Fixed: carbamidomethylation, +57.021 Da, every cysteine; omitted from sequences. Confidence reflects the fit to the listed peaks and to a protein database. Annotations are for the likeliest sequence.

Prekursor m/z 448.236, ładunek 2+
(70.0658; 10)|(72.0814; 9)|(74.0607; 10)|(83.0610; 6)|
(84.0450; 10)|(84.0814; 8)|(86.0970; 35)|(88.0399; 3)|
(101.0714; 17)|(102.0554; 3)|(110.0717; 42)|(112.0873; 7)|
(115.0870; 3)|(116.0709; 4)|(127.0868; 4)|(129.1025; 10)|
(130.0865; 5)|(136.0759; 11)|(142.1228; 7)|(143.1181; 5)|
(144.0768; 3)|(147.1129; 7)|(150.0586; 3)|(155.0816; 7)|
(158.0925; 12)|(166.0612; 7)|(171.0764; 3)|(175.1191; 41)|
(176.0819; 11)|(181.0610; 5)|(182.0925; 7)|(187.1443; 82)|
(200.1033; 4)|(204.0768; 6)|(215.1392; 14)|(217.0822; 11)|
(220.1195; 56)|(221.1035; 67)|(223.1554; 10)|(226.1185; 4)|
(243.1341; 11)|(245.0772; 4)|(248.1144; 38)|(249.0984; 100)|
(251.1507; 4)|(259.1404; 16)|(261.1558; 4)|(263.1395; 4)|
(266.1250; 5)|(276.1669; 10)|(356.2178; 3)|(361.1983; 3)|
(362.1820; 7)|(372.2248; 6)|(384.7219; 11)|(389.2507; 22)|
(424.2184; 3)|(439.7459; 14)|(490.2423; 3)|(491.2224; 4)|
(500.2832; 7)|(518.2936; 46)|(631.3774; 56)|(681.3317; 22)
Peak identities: none
Rank 1: no reliable match
Observed mass: 894.457 Da

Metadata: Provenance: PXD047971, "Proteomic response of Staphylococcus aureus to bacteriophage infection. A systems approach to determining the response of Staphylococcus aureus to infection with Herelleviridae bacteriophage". The sample was obtained from Staphylococcus aureus. Experimental condition: strain: SA191REV (sequence type 239); material: cells; medium: LB. The peptides come from proteins digested with trypsin. Instrument for these spectra: Q Exactive HF.